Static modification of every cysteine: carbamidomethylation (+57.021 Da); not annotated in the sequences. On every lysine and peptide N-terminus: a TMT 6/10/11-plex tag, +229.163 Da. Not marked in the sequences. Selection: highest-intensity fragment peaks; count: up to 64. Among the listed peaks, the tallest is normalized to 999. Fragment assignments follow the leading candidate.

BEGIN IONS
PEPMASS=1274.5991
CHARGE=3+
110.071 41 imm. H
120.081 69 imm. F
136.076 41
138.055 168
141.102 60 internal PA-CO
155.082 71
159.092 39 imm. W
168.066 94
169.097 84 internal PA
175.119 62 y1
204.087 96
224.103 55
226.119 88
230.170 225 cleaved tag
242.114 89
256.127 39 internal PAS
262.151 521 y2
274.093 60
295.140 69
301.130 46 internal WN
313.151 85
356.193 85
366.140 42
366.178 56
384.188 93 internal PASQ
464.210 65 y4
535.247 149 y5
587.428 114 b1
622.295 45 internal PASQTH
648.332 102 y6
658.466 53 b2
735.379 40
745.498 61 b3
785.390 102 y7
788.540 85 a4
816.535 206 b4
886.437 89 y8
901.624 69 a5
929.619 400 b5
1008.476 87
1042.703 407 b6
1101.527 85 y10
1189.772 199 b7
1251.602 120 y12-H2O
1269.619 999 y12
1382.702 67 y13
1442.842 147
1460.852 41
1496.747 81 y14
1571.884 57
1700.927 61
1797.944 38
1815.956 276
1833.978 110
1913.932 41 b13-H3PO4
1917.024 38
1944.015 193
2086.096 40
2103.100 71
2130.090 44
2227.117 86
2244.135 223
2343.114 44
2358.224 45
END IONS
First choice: KASALLFS[Phospho]S[Phospho]DEEDQWNIPASQTHLASDSR (almost certain, 99%)
Mods: phosphorylation on S8 and phosphorylation on S9
Monoisotopic mass: 3820.7752 Da
Error: +0.1 ppm
Explained intensity: 64%
Bond coverage: 18 of 28
Order not shown by the fragments: S8-W15, P18-A19, S20-Q21, S26-D27

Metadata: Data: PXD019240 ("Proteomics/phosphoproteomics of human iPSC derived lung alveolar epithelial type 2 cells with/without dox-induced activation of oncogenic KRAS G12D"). Organism of origin: Homo sapiens. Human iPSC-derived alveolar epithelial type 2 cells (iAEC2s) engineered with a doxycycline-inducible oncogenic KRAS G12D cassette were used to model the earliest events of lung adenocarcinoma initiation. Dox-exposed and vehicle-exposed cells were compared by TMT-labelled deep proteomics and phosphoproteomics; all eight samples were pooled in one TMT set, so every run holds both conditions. Sample conditions: strain: iPSC line with NKX2-1 GFP and SFTPC tdTomato reporters; material: iPSC-derived alveolar epithelial type 2 cells; genotype: doxycycline-inducible KRAS G12D in AAVS1; extract: phosphopeptide enrichment; tmt mix: doxycycline vs vehicle. The proteins were cleaved with trypsin. Mass spectrometer used: Q Exactive HF-X. Multiply charged fragments may be listed at their singly charged m/z, since the data were charge-deconvoluted.